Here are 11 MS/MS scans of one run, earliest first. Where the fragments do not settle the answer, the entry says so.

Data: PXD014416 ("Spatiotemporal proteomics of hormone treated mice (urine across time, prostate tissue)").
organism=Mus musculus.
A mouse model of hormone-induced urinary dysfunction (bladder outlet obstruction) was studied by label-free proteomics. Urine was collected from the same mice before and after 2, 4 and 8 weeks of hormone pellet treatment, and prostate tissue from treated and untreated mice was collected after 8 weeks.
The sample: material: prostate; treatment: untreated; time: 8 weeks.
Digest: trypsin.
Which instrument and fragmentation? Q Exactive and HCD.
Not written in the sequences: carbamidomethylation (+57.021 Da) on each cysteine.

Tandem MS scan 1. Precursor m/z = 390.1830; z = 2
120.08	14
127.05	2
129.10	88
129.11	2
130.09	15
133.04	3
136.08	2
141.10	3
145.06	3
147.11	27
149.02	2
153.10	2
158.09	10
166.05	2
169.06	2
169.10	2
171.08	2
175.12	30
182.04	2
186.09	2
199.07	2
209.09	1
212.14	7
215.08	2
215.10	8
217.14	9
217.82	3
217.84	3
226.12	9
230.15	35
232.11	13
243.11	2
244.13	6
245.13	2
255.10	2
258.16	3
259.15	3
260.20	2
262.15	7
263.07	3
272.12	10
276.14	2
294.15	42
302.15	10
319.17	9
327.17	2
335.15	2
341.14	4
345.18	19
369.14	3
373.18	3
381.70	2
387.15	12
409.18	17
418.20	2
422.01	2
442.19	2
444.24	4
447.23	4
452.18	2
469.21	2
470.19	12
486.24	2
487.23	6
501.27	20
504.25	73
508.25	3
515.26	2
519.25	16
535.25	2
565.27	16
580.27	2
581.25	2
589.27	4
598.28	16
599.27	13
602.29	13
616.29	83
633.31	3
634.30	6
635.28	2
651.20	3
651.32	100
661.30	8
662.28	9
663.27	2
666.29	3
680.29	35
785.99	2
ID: VN[Deamidated]GVDM[Oxidation]K [99%]
What each peak is:
- 129.10: y1-H2O
- 130.09: y1-NH3
- 147.11: y1
- 215.10: b2
- 230.15: y2-CH4SO
- 244.13: a3
- 255.10: b3-NH3
- 272.12: b3
- 276.14: y2-H2O
- 294.15: y2
- 345.18: y3-CH4SO
- 387.15: N[Deamidated]GVD internal
- 409.18: y3
- 444.24: y4-CH4SO
- 501.27: y5-CH4SO
- 508.25: y4
- 565.27: y5
- 616.29: y6-CH4SO
- 662.28: y6-H2O
- 663.27: y6-NH3
- 680.29: y6

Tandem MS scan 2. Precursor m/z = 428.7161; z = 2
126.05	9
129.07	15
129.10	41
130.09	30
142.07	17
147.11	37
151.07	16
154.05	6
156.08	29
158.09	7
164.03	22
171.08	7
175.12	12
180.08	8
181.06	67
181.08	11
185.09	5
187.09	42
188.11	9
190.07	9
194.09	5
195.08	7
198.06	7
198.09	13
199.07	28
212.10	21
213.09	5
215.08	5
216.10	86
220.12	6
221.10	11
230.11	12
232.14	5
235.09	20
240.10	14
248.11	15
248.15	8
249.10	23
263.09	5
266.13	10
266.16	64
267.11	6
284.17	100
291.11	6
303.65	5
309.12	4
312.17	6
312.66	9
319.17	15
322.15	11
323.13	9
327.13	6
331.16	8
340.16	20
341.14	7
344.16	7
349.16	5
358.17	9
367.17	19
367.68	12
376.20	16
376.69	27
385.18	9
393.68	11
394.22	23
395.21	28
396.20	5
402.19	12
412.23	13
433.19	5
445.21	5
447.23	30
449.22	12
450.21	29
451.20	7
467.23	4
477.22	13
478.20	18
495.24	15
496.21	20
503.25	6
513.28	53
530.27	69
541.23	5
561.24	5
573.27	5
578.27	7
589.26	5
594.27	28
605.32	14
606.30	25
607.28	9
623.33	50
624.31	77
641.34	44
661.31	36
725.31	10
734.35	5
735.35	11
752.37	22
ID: SQQTQHK [98%]
What each peak is:
- 129.10: y1-H2O
- 130.09: y1-NH3
- 147.11: y1
- 188.11: a2
- 198.09: b2-H2O
- 199.07: b2-NH3
- 216.10: b2
- 266.16: y2-H2O
- 284.17: y2
- 312.17: y5-H2O²⁺
- 312.66: y5-NH3²⁺
- 327.13: b3-NH3
- 344.16: b3
- 349.16: TQH-H2O internal
- 367.17: TQH internal
- 376.20: y6-H2O²⁺
- 376.69: y6-NH3²⁺
- 394.22: y3-H2O
- 395.21: y3-NH3
- 412.23: y3
- 445.21: b4
- 495.24: QTQH internal
- 513.28: y4
- 573.27: b5
- 623.33: y5-H2O
- 624.31: y5-NH3
- 641.34: y5
- 752.37: y6-NH3

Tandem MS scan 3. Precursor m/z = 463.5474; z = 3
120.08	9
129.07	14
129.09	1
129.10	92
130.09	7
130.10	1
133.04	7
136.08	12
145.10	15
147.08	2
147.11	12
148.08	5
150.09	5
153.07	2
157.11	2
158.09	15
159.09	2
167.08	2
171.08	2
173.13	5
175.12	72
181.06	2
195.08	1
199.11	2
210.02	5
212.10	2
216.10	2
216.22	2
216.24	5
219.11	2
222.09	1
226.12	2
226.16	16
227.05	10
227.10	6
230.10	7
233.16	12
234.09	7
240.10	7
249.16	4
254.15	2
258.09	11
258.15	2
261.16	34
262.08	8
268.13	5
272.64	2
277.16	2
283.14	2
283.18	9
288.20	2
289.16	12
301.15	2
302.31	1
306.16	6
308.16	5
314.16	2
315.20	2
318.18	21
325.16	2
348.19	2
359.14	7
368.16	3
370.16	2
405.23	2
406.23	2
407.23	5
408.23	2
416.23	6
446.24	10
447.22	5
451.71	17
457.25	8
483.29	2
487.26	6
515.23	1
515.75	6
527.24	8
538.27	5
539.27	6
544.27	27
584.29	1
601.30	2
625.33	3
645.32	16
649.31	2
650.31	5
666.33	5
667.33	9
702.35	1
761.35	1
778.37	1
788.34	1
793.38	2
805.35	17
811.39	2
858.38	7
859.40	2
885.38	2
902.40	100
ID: TCPKPCTPEE[Methyl]R [90%]
What each peak is:
- 133.04: imm. C(cam)
- 157.11: y1-H2O
- 158.09: y1-NH3
- 175.12: y1
- 199.11: TP internal
- 226.16: PK internal
- 227.10: PE internal
- 230.10: CP-CO internal
- 234.09: a2
- 258.09: CP internal
- 262.08: b2
- 272.64: y4²⁺
- 301.15: y2-NH3
- 314.16: y5-H2O²⁺
- 318.18: y2
- 359.14: b3
- 370.16: PEE[Methyl] internal
- 447.22: y3
- 451.71: y7²⁺
- 515.75: y8²⁺
- 527.24: y4-NH3
- 544.27: y4
- 584.29: b5
- 645.32: y5
- 805.35: y6
- 885.38: y7-NH3
- 902.40: y7

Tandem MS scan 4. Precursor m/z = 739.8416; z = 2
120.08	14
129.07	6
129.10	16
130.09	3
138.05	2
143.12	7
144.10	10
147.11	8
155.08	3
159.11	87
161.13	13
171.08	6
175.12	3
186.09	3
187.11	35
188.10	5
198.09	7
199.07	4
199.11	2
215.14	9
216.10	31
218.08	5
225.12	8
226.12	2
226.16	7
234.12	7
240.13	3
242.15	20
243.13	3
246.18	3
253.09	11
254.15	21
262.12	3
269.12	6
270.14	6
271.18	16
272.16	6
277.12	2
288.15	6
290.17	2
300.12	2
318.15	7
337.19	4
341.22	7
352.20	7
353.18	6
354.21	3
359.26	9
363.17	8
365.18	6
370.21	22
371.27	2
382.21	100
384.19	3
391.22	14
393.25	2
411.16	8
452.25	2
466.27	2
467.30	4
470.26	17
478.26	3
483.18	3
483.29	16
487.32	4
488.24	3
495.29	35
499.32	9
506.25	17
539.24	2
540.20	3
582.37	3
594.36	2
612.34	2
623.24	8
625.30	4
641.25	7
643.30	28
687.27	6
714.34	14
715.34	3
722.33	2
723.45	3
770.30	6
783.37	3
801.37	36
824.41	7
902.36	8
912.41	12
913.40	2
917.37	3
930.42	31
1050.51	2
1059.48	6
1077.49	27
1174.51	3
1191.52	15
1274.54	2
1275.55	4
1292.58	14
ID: SVTNFESAHDTE[Methyl]K [85%]
What each peak is:
- 120.08: imm. F
- 129.10: y1-H2O
- 130.09: y1-NH3
- 147.11: y1
- 159.11: a2
- 187.11: b2
- 188.10: TN-CO internal
- 198.09: TN-H2O internal
- 216.10: TN internal
- 234.12: NF-CO internal
- 253.09: HD internal
- 262.12: NF internal
- 270.14: b3-H2O
- 272.16: y2-H2O
- 277.12: FE internal
- 288.15: b3
- 290.17: y2
- 363.17: TNF internal
- 384.19: b4-H2O
- 391.22: y3
- 411.16: SAHD internal
- 488.24: y4-H2O
- 506.25: y4
- 539.24: y9²⁺
- 625.30: y5-H2O
- 643.30: y5
- 714.34: y6
- 783.37: y7-H2O
- 801.37: y7
- 912.41: y8-H2O
- 913.40: y8-NH3
- 930.42: y8
- 1059.48: y9-H2O
- 1077.49: y9
- 1174.51: y10-NH3
- 1191.52: y10
- 1275.55: y11-NH3
- 1292.58: y11

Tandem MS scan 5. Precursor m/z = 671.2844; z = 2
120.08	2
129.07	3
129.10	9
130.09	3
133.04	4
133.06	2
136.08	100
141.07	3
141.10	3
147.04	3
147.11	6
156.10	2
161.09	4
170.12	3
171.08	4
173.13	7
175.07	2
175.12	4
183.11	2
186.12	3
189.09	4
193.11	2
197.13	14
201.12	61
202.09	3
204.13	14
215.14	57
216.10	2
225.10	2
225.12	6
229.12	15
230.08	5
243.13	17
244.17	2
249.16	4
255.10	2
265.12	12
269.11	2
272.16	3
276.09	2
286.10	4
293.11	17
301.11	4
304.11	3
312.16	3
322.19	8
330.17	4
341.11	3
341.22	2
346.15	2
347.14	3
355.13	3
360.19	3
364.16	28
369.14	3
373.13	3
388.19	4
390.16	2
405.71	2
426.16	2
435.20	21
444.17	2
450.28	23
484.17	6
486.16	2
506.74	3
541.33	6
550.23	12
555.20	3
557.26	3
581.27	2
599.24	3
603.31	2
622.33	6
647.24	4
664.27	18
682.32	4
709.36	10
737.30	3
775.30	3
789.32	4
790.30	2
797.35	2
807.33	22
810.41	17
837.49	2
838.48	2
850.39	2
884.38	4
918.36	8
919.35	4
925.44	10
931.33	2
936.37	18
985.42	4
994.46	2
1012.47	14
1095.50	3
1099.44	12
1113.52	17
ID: ELYEE[Methyl]NDACGK [90%]
What each peak is:
- 129.10: y1-H2O
- 130.09: y1-NH3
- 133.04: imm. C(cam)
- 136.08: imm. Y
- 147.11: y1
- 186.12: y2-H2O
- 204.13: y2
- 215.14: a2
- 225.12: b2-H2O
- 230.08: ND internal
- 243.13: b2
- 265.12: YE-CO internal
- 293.11: YE internal
- 301.11: NDA internal
- 346.15: y3-H2O
- 347.14: y3-NH3
- 355.13: E[Methyl]ND-H2O internal
- 364.16: y3
- 373.13: E[Methyl]ND internal
- 388.19: b3-H2O
- 435.20: y4
- 444.17: E[Methyl]NDA internal
- 550.23: y5
- 647.24: y6-NH3
- 664.27: y6
- 789.32: y7-H2O
- 790.30: y7-NH3
- 807.33: y7
- 918.36: y8-H2O
- 919.35: y8-NH3
- 936.37: y8
- 1099.44: y9

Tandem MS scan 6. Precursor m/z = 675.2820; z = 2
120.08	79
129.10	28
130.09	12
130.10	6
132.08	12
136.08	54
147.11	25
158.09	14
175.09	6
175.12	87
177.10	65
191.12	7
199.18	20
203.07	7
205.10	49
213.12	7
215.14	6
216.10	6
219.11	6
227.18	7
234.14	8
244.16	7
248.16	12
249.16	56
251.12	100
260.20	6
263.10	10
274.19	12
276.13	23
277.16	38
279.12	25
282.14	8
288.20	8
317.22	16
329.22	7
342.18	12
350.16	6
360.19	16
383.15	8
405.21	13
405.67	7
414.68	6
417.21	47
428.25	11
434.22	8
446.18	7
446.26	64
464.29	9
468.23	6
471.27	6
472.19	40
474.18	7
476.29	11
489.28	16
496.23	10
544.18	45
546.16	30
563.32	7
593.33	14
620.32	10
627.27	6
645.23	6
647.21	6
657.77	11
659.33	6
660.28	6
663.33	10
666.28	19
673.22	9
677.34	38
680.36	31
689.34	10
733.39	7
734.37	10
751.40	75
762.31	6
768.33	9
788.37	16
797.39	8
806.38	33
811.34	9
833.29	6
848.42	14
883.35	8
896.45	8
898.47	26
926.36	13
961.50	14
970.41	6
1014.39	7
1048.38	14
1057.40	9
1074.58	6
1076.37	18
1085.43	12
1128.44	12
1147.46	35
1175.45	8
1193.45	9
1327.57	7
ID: GFAMDEGMSQVR and a sodium ion in place of a proton (+21.982 Da), position not fixed by the fragments [90%]
What each peak is:
- 120.08: imm. F
- 158.09: y1-NH3
- 175.12: y1
- 177.10: a2
- 205.10: b2
- 274.19: y2
- 276.13: b3
- 350.16: FAM internal
- 471.27: y4-H2O
- 489.28: y4
- 544.18: b5
- 620.32: y5
- 645.23: a6
- 659.33: y6-H2O
- 666.28: p-H2O²⁺
- 673.22: b6
- 677.34: y6
- 788.37: y7-H2O
- 806.38: y7
- 926.36: y8-NH3
- 1048.38: a10
- 1057.40: y9-NH3
- 1076.37: b10
- 1128.44: y10-NH3
- 1147.46: a11
- 1175.45: b11

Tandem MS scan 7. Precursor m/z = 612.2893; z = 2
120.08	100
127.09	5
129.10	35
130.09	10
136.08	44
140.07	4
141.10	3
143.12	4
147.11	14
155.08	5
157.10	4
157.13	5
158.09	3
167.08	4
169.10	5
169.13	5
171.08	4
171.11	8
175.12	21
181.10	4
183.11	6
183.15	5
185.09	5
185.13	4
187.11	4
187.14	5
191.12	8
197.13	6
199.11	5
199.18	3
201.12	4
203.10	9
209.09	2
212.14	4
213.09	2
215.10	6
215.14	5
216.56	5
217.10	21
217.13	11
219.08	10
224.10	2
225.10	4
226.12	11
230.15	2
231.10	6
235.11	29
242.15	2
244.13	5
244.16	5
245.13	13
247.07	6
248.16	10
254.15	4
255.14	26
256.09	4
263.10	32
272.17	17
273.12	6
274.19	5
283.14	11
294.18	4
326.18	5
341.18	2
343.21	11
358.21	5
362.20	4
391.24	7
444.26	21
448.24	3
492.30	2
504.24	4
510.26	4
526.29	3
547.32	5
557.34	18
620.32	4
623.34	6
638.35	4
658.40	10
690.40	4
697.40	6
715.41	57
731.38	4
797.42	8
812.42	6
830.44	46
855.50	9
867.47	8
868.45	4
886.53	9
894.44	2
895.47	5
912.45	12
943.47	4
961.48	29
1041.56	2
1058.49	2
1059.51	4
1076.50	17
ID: FDMDGTLTAPR [99%]
What each peak is:
- 120.08: imm. F
- 141.10: AP-CO internal
- 158.09: y1-NH3
- 169.10: AP internal
- 175.12: y1
- 187.14: TL-CO internal
- 197.13: TL-H2O internal
- 215.14: TL internal
- 219.08: DM-CO internal
- 235.11: a2
- 247.07: DM internal
- 255.14: y2-NH3
- 263.10: b2
- 272.17: y2
- 326.18: y3-NH3
- 343.21: y3
- 444.26: y4
- 557.34: y5
- 697.40: y7-H2O
- 715.41: y7
- 812.42: y8-H2O
- 830.44: y8
- 943.47: y9-H2O
- 961.48: y9
- 1058.49: y10-H2O
- 1076.50: y10

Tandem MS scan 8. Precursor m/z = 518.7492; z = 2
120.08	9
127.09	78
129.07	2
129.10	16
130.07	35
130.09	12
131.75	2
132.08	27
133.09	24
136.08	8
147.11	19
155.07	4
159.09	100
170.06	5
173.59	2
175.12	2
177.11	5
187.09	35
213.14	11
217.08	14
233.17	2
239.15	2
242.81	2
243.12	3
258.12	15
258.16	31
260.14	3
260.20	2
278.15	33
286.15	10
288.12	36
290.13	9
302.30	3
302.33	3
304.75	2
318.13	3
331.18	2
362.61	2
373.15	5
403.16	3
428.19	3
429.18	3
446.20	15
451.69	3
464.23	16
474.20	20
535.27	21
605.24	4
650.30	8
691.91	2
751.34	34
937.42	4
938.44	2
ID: VWTDAWMK [99%]
What each peak is:
- 129.10: y1-H2O
- 130.09: y1-NH3
- 147.11: y1
- 159.09: imm. W
- 217.08: TD internal
- 258.12: AW internal
- 258.16: a2
- 260.14: y2-H2O
- 278.15: y2
- 286.15: b2
- 288.12: TDA internal
- 290.13: WM-CO internal
- 318.13: WM internal
- 373.15: DAW internal
- 403.16: WTD internal
- 464.23: y3
- 474.20: WTDA internal
- 535.27: y4
- 650.30: y5
- 751.34: y6
- 937.42: y7

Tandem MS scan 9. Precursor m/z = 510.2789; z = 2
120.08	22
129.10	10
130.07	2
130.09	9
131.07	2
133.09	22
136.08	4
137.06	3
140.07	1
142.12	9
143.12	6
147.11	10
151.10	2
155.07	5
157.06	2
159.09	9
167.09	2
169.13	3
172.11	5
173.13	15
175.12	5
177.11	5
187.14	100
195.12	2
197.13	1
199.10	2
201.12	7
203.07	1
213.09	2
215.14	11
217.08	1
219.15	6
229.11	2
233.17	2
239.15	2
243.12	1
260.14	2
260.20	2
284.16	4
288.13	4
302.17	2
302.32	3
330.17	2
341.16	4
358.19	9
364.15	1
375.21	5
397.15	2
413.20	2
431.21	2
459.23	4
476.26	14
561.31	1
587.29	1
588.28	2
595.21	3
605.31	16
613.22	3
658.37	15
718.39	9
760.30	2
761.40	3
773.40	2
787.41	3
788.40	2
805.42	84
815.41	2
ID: TISIETWR[Methyl] [80%]
What each peak is:
- 159.09: imm. W
- 172.11: y1-NH3
- 173.13: IS-CO internal
- 187.14: a2
- 197.13: b2-H2O
- 201.12: IS internal
- 215.14: b2
- 260.14: TW-CO internal
- 284.16: b3-H2O
- 288.13: TW internal
- 302.17: b3
- 330.17: SIE internal
- 358.19: y2-NH3
- 431.21: SIET internal
- 459.23: y3-NH3
- 476.26: y3
- 587.29: y4-H2O
- 588.28: y4-NH3
- 605.31: y4
- 718.39: y5
- 787.41: y6-H2O
- 805.42: y6

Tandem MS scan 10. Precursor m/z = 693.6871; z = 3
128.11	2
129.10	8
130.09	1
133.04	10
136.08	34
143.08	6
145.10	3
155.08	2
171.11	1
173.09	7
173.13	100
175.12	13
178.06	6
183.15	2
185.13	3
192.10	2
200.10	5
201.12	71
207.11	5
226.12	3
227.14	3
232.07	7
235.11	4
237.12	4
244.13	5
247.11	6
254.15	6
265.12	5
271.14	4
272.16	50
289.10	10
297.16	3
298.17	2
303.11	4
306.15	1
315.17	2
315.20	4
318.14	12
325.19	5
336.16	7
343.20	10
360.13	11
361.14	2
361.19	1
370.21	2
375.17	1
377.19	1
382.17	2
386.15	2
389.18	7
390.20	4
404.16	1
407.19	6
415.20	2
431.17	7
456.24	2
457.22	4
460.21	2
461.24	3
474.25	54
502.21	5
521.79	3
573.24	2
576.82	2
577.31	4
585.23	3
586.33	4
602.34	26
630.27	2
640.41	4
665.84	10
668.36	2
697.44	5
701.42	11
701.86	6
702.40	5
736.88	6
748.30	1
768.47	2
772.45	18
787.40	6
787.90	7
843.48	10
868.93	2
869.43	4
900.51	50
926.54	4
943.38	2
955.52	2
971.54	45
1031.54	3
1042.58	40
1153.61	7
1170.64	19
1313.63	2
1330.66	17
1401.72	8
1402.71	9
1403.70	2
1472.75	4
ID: SLAAYTAACQAAGAAVKPW[Oxidation]R [65%]; else SLAAYTAACQAAGAAVKP[Oxidation]WR [20%]
The site of the modification is ambiguous.
What each peak is for the leading candidate:
- 133.04: imm. C(cam)
- 136.08: imm. Y
- 143.08: AA internal
- 145.10: TA-CO internal
- 155.08: TA-H2O internal
- 171.11: AV internal
- 173.09: TA internal
- 173.13: a2
- 175.12: y1
- 185.13: LA internal
- 200.10: QA internal
- 201.12: b2
- 207.11: AY-CO internal
- 226.12: TAA-H2O internal
- 232.07: AC internal
- 235.11: AY internal
- 237.12: YT-CO internal
- 244.13: TAA internal
- 247.11: YT-H2O internal
- 254.15: b3-H2O
- 265.12: YT internal
- 271.14: QAA internal
- 272.16: b3
- 289.10: CQ internal
- 303.11: AAC internal
- 306.15: AAY internal
- 315.20: a4
- 318.14: AYT-H2O internal
- 325.19: b4-H2O
- 336.16: AYT internal
- 343.20: b4
- 360.13: ACQ internal
- 377.19: y2
- 404.16: TAAC internal
- 407.19: AAYT internal
- 431.17: AACQ internal
- 456.24: y3-H2O
- 457.22: y3-NH3
- 474.25: y3
- 521.79: y10²⁺
- 577.31: y11-NH3²⁺
- 602.34: y4
- 665.84: y12²⁺
- 701.42: y5
- 736.88: y14²⁺
- 772.45: y6
- 787.40: y15²⁺
- 787.90: y15²⁺+i
- 843.48: y7
- 868.93: y16²⁺
- 900.51: y8
- 971.54: y9
- 1042.58: y10
- 1153.61: y11-NH3
- 1170.64: y11
- 1313.63: y12-NH3
- 1330.66: y12
- 1401.72: y13
- 1402.71: y13+i
- 1472.75: y14

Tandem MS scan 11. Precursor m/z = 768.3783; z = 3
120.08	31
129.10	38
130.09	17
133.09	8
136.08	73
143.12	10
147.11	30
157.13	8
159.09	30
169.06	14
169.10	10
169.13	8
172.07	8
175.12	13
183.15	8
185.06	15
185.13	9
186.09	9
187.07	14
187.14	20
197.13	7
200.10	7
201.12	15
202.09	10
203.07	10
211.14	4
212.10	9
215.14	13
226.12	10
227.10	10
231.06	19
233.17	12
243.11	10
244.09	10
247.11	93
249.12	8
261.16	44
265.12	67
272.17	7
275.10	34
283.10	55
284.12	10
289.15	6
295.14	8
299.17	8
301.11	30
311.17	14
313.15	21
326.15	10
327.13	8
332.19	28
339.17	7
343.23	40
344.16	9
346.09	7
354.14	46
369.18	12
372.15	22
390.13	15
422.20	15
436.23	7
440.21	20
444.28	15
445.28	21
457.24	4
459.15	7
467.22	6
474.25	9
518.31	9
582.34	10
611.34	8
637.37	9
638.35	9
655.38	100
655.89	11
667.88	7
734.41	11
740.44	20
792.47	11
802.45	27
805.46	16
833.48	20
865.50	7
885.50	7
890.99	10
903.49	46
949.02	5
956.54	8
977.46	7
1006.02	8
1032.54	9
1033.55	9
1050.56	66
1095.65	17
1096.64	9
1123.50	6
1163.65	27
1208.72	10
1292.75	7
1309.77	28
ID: EYDDN[Deamidated]GEGITIFRPLHLANK [90%]
What each peak is:
- 120.08: imm. F
- 129.10: y1-H2O
- 130.09: y1-NH3
- 136.08: imm. Y
- 147.11: y1
- 244.09: GEG internal
- 261.16: y2
- 265.12: a2
- 275.10: b2-H2O
- 299.17: LAN internal
- 332.19: y3
- 346.09: DDN[Deamidated] internal
- 390.13: b3-H2O
- 436.23: HLAN internal
- 445.28: y4
- 518.31: TIFR internal
- 582.34: y5
- 740.44: y13²⁺
- 792.47: y7
- 833.48: y15²⁺
- 890.99: y16²⁺
- 977.46: b17-H2O²⁺
- 1006.02: y18²⁺
- 1095.65: y9
- 1208.72: y10
- 1292.75: y11-NH3
- 1309.77: y11